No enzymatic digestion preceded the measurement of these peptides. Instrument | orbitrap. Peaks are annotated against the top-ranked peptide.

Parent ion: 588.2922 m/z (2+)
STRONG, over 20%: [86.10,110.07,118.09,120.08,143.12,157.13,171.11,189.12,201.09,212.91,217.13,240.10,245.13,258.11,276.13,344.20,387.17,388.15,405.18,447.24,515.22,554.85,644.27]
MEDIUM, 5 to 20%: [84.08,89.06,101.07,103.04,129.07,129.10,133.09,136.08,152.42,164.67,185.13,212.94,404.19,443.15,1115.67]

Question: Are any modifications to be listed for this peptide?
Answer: Yep: cyclisation to pyroglutamate on the N-terminus.

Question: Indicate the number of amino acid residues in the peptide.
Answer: Length: 10 residues.

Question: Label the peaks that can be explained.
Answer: 118.09 y1; 189.12 y2; 240.10 b2; 387.17 b3; 515.22 b4; 644.27 b5; 171.11 y2-H2O; 344.20 internal PFV; 404.19 internal QFQ; 405.18 internal FQE; 101.07 immonium Q; 120.08 immonium F

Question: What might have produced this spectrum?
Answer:
1) (pyro)-QQFQEPFVAV	0.99

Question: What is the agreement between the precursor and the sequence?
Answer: The theoretical m/z is 588.2902, which gives an error of +3.4 ppm.

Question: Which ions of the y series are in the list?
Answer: y1 and y2.